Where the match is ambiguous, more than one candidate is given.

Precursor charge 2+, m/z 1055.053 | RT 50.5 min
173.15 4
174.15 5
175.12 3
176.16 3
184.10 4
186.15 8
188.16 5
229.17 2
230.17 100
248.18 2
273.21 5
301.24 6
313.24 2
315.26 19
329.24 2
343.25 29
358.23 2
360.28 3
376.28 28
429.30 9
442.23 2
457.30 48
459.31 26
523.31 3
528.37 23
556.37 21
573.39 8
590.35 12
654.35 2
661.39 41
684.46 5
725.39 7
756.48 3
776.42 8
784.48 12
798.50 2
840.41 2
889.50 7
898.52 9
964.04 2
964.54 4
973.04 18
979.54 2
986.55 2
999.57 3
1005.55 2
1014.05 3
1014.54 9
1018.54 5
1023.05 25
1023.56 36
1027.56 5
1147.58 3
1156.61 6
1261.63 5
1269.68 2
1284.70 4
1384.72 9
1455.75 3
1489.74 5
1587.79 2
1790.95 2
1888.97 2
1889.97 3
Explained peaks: 376.28 y1, 523.31 y2, 654.35 y3, 725.39 y4, 840.41 y5, 343.25 b1, 457.30 b2, 556.37 b3, 784.48 b4, 898.52 b5, 1027.56 b6, 1156.61 b7, 1269.68 b8, 1384.72 b9, 1455.75 b10, 459.31 y2-CH4SO, 590.35 y3-CH4SO, 661.39 y4-CH4SO, 776.42 y5-CH4SO, 889.50 y6-CH4SO, 1018.54 y7-CH4SO, 1147.58 y8-CH4SO, 1261.63 y9-CH4SO, 1489.74 y10-CH4SO, 315.26 a1, 429.30 a2, 528.37 a3, 756.48 a4, 999.57 a6, 1023.05 parent-CH4SO++, 442.23 int(NVK[+100.0160]), 230.17 intact tag, 1023.56 parent-CH4SO++ 13C
Candidate: [+229.1629]-LNVK[+100.0160]NEELDAMM[+15.9949]K[+229.1629]
Estimated confidence: highly likely, 85%
Alternatives: none
Mods: a TMT 6/10/11-plex tag on the N-terminus, succinylation on K4, oxidation on M12 and a TMT 6/10/11-plex tag on K13
Chemical formula: C84[13C]8H155N19[15N]2O30S2
Monoisotopic mass: 2108.0899 Da
Bonds covered: 12 of 12
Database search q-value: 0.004
Observed mass: 2108.091 Da
Order taken from the database: none

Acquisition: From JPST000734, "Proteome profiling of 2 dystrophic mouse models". This one is from Mus musculus. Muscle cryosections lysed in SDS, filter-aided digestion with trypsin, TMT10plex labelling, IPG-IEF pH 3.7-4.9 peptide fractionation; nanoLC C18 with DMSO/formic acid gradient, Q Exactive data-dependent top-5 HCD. Sample details: strain: C57BL/6 background; material: tibialis anterior muscle; health: mixed: healthy and Duchenne muscular dystrophy models; time: 16 weeks of age; multiplexed genotypes: wild type, mdx, mdx52 (3 mice each); fraction: IEF fraction 22. Digestion protease: trypsin. For these measurements the instrument was Q Exactive and fragmentation was done by HCD.